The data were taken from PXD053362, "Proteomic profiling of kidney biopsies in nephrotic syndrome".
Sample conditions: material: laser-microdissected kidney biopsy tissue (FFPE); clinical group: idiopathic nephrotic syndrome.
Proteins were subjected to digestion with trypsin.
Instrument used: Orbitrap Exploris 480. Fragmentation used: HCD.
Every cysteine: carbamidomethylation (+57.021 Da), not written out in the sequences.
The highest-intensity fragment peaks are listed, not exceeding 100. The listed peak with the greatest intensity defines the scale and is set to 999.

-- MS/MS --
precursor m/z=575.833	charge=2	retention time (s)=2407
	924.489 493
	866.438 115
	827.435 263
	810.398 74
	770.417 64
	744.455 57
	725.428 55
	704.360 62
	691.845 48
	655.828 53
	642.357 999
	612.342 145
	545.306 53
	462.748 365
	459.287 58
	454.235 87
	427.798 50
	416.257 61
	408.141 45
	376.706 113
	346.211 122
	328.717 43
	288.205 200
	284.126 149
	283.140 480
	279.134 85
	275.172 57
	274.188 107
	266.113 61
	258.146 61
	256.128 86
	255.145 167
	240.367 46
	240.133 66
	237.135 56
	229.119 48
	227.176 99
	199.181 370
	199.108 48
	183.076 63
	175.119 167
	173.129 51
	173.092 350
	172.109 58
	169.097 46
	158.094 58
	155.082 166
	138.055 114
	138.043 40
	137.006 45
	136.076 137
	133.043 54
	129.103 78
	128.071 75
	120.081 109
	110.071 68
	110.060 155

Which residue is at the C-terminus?
R, arginine.

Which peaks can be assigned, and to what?
642.36 [y6] | 924.49 [y9] | 283.14 [int PGQ] | 199.18 [a2] | 462.75 [y9++] | 827.44 [y8] | 175.12 [y1] | 155.08 [int PG] | 376.71 [y7-H2O++] | 227.18 [b2] | 454.24 [y9-NH3++] | 770.42 [y7] | 416.26 [y4] | 158.09 [y1-NH3] | 545.31 [y5]

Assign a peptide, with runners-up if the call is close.
* LLPGQPEAVAR (confidence 99%)

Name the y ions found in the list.
y1, y4, y5, y6, y7, y8 and y9.

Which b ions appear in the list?
b2.

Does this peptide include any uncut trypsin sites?
None were missed.

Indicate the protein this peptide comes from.
Glutathione synthetase (GSS, P48637), residues 320 to 330.